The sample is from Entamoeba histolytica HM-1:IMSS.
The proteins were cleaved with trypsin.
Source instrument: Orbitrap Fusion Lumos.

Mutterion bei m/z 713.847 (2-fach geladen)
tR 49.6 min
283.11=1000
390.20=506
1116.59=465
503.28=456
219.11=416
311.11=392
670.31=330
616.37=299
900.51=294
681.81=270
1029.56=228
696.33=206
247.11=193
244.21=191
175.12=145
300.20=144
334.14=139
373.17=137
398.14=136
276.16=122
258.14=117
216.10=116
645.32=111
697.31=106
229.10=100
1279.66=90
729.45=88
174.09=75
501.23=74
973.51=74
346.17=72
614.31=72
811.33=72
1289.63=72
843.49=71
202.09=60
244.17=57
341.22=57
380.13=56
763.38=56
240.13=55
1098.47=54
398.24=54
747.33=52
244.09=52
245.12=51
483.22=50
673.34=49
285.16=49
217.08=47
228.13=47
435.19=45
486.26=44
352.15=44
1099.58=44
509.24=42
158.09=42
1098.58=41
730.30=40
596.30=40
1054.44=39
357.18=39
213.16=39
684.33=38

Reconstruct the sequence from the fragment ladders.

Charge 2+ and m/z 713.847 put the neutral mass of the precursor at 1425.679 Da.

Series: y; read from: C-terminus; start: water plus a proton (19.018):
y2 276.16: +257.14 = a gap that could be E + K, or R + T
y3 390.20: +114.04 = N
y4 503.28: +113.08 = L/I
y5 616.37: +113.09 = L/I
y6 729.45: +113.08 = L/I
y7 843.49: +114.04 = N
y8 900.51: +57.02 = G
y9 1029.56: +129.05 = E
y10 1116.59: +87.03 = S
y11 1279.66: +163.07 = Y
Mass difference, last y ion to MH+: 147.03 = M(+15.99)

b-ion ladder, read starting at the N-terminus, from a single proton (1.007):
b2 311.11: +310.10 = a gap that could be M(+15.99) + Y
b3 398.14: +87.03 = S
b 811.33: +413.19 = residues left unassigned

Result: M[+15.9949]YSEGNLLLN<257.14>, incomplete where a mass is shown. L stands for leucine or isoleucine, which have the same mass.

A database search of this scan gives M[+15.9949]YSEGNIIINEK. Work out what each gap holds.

EK accounts for the 257.14 gap (calc. 257.138).
Whole peptide: calculated 1425.681 Da, measured 1425.679.

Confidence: 99%
Peaks accounted for:
m/z 216.10: internal NE-CO
m/z 217.08: internal SE
m/z 228.13: internal NI
m/z 244.09: internal NE
m/z 247.11: b2-CH4SO
m/z 258.14: y2-H2O
m/z 276.16: y2
m/z 283.11: a2
m/z 285.16: internal GNI
m/z 311.11: b2
m/z 334.14: b3-CH4SO
m/z 341.22: internal NII
m/z 357.18: internal INE
m/z 373.17: y3-NH3
m/z 380.13: b3-H2O
m/z 390.20: y3
m/z 398.14: b3
m/z 398.24: internal GNII
m/z 486.26: y4-NH3
m/z 503.28: y4
m/z 616.37: y5
m/z 729.45: y6
m/z 747.33: b7-CH4SO
m/z 811.33: b7
m/z 843.49: y7
m/z 900.51: y8
m/z 1029.56: y9
m/z 1098.58: y10-H2O
m/z 1116.59: y10
m/z 1279.66: y11